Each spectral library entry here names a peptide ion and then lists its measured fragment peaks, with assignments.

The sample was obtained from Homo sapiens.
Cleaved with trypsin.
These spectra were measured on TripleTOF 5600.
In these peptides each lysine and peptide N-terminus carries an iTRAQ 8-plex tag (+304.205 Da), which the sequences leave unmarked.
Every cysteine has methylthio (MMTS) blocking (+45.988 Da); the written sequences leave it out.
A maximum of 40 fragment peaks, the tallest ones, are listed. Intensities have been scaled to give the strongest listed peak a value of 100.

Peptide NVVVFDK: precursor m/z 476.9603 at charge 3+
129.105=4%
139.087=4%
141.099=7%
143.105=15%
145.106=16%
147.111=8%
153.112=5%
159.098=5%
160.086=4%
162.096=3%
163.106=5%
171.150=3%
201.183=33%
203.184=13%
205.194=6%
217.098=4%
219.149=6% = internal VF-CO
219.194=21%
221.196=8%
247.144=4% = internal VF
263.103=4% = internal FD
304.225=4%
305.209=11% = whole tag
376.251=5%
404.282=7%
418.244=4%
418.295=4%
419.255=89% = b1
434.250=5%
451.316=53% = y1
490.322=30% = a2
508.336=3%
517.315=5%
518.321=100% = b2
520.305=6%
566.346=24% = y2
617.386=54% = b3
713.409=26% = y3
716.450=7% = b4
812.482=12% = y4
Reliability: 99%

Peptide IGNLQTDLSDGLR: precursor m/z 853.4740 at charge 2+
141.095=5%
143.102=4%
145.107=6%
147.112=3%
163.111=2%
175.120=9% = y1
201.183=8%
203.182=4%
205.194=3%
219.190=3%
304.228=2%
305.212=6% = whole tag
328.195=2% = y3-NH3
345.223=23% = y3
390.305=4% = a1
396.191=2%
418.295=16% = b1
451.310=2%
475.326=3% = b2
547.294=2% = y5
589.355=4% = b3
619.278=3%
660.368=12% = y6
661.358=2%
702.454=2% = b4
810.372=1%
844.459=4% = prec-H2O++
844.949=2% = prec-NH3++
851.288=1%
1004.474=1%
1004.569=1%
1005.500=1%
1046.591=3% = b7
1288.635=11% = y12
1361.698=2% = b10
1401.592=2%
1401.703=7% = b11-NH3
1401.790=6%
1562.905=2%
1705.937=100% = prec
Reliability: 99%